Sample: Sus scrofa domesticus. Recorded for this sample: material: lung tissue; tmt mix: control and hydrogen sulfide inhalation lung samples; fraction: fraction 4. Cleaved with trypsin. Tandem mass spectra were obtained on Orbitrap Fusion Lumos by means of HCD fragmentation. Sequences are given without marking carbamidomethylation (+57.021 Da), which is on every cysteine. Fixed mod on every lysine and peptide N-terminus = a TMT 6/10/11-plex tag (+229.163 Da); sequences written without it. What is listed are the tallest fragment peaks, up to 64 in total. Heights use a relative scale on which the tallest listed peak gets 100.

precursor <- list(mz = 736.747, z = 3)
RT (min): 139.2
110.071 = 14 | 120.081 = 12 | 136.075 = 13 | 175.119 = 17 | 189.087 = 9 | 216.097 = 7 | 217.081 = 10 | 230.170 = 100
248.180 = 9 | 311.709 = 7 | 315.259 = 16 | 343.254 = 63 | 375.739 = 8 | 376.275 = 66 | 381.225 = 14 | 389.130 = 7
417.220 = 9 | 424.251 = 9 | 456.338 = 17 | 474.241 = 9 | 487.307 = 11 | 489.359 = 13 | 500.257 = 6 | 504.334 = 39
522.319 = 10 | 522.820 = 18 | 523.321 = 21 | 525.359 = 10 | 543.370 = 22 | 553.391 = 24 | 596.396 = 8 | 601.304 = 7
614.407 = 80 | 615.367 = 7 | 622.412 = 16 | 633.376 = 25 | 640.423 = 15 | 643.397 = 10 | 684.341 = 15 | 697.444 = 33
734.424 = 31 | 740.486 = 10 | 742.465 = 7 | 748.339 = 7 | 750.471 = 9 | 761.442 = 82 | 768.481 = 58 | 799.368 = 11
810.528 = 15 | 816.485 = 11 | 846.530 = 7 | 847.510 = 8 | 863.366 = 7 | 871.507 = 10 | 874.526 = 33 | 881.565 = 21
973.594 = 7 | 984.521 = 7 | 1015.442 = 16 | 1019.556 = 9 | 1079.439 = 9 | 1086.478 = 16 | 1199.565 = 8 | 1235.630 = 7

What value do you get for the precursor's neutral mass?
Neutral mass: 2207.219 Da; formula: (m/z − 1.00728) × 3.

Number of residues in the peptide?
16 amino acid residues.

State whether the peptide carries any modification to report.
Yes. Mods: oxidation on M5.

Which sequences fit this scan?
LLSAM(+15.99)LVSEGDLTEQK 99%

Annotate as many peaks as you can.
tag ion = 230.17 | b5+ = 761.44 | b4+ = 614.41 | y1+ = 376.28 | b1+ = 343.25 | y2+ = 504.33 | b5-CH4SO+ = 697.44 | b6+ = 874.53 | y4+ = 734.42 | y3+ = 633.38 | b3+ = 543.37 | b2+ = 456.34 | a1+ = 315.26 | b6-CH4SO+ = 810.53 | y2-NH3+ = 487.31 | b3-H2O+ = 525.36 | int. SE = 217.08 | y7+ = 1019.56 | int. SE-CO = 189.09 | b4-H2O+ = 596.40 | y5+ = 847.51 | y9+ = 1235.63 | int. SEGD = 389.13 | a6+ = 846.53 | y3-H2O+ = 615.37 | b7+ = 973.59
Probably co-isolated: IPLSQLLASEDM(+15.99)TM(+15.99)NQR (3+), giving y1+ = 175.12 | y3+ = 417.22 | b3+ = 553.39 | b4+ = 640.42 | b5+ = 768.48 | b6+ = 881.57